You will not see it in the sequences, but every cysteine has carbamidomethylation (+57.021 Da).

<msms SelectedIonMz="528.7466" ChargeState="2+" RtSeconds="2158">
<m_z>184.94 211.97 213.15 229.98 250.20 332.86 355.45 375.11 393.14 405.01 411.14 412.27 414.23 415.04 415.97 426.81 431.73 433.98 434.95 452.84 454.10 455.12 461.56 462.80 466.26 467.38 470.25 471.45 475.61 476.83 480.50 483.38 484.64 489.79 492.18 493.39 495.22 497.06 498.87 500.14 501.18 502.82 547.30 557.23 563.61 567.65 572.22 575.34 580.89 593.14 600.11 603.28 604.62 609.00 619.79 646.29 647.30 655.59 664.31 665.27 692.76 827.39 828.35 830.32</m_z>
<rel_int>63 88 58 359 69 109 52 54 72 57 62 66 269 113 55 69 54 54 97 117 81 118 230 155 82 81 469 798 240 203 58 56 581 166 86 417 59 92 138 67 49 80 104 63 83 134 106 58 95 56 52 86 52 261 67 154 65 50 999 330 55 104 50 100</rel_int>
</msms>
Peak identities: {"y4": 411.14, "y6": 664.31, "y6++": 332.86, "y7": 827.39, "y7++": 414.23, "y8++": 471.45, "b2": 229.98, "b5": 646.29, "b7": 830.32, "b8++": 484.64, "b2-H2O": 211.97, "b3-H2O": 375.11, "y6 13C": 665.27, "y7 13C": 828.35}
ID: DNYPRPSHA [99%]
Chemical formula: C45H65N15O15 | Calculated mass: 1055.4785 Da | Backbone bonds with an ion: 6 of 8 | Precursor neutral mass: 1055.479 Da | Residues whose order the peaks leave open: P4-R5, P6-S7

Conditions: The biological source of the sample is Schizosaccharomyces pombe OY26. Sample details: strain: oy26; material: whole cell lysate; extract: in-gel digest with AspN. Digestion protease: Asp-N. Acquired on LTQ Orbitrap Elite with CID. Fragment tolerance: 0.5 m/z.